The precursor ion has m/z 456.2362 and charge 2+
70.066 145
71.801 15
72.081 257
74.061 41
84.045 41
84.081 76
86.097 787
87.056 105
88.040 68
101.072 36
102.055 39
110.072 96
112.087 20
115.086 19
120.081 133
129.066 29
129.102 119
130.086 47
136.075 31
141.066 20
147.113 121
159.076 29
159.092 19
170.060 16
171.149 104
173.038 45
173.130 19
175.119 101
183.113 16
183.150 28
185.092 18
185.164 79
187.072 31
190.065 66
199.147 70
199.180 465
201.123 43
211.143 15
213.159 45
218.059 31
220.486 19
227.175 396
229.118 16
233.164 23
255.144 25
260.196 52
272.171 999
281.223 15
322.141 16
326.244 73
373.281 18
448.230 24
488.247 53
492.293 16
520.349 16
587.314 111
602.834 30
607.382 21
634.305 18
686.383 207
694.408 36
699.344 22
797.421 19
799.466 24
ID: NCSSFLIK
P(correct): 99%
Alternatives: none found
Precursor mass error: -0.4 ppm | Matched intensity: 29% | Bonds covered: 7 of 7 | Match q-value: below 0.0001 | From protein: Large ribosomal subunit protein eL28 (RPL28, P46779) | Species: Homo sapiens | Measured neutral mass: 910.458 Da | Order taken from the database: none
Annotation:
86.097	imm. L/I
120.081	imm. F
147.113	y1
129.102	y1-H2O
87.056	a1
84.081	imm. K-NH3
190.065	a2
260.196	y2
130.086	y1-NH3
694.408	y6
218.059	b2
607.382	y5
797.421	y7
373.281	y3
520.349	y4
322.141	int SSF

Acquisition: The sample was obtained from Homo sapiens. Sample conditions: strain: HEK293; material: cell lysate; extract: GFP-Trap affinity pull-down. The enzyme used for digestion was trypsin. Instrument: Q Exactive HF-X, HCD.